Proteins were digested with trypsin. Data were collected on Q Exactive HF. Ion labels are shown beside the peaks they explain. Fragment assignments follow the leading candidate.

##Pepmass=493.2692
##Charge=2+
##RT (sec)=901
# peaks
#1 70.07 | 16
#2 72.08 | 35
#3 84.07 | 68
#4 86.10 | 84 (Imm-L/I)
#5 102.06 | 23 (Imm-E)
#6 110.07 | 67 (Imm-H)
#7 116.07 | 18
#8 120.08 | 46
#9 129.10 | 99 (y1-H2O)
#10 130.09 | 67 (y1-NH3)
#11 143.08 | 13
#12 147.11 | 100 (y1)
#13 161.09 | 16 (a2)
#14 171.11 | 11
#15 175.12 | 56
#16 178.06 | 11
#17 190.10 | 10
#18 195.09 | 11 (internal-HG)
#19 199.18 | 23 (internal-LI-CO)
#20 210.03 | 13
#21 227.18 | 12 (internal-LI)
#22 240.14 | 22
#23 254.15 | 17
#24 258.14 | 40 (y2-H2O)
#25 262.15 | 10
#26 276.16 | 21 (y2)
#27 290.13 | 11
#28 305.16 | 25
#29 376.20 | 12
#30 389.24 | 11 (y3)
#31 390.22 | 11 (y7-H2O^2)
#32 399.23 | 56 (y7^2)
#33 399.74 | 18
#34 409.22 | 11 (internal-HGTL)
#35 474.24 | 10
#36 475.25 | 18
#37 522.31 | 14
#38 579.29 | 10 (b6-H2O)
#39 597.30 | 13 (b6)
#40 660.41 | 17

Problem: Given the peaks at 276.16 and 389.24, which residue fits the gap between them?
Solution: Delta = 113.08; match: leucine or isoleucine (L/I) (residue mass 113.08).

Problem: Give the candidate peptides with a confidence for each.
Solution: STHGTLIEK (confidence 98%)

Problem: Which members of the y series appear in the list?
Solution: y1, y2, y3 and y7.